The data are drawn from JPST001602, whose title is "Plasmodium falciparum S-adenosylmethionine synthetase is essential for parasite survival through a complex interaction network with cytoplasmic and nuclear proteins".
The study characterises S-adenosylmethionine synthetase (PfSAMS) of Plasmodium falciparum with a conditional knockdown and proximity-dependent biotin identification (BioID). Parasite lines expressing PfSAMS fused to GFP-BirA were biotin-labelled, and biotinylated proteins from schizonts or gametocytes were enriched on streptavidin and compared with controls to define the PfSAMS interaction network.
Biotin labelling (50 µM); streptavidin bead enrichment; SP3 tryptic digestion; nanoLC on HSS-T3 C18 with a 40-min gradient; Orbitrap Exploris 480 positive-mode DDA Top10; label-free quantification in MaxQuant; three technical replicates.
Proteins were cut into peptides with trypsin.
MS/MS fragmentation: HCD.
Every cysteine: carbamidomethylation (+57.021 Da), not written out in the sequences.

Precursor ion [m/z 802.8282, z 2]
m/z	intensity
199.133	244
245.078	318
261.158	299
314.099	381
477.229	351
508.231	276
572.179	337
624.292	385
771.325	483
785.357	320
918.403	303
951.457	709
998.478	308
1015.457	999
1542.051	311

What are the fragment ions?
261.158 is y2 +NK | 477.229 is y4 +SE | 624.292 is y5 +F | 771.325 is y6 +M[Oxidation] | 918.403 is y7 +F | 1015.457 is y8 +P | 508.231 is y8^2 | 951.457 is y8-CH4SO | 314.099 is b3-H2O | 572.179 is b5-H2O | 245.078 is int DE

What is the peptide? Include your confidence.
ESDEEPFM[Oxidation]FSENK - 99%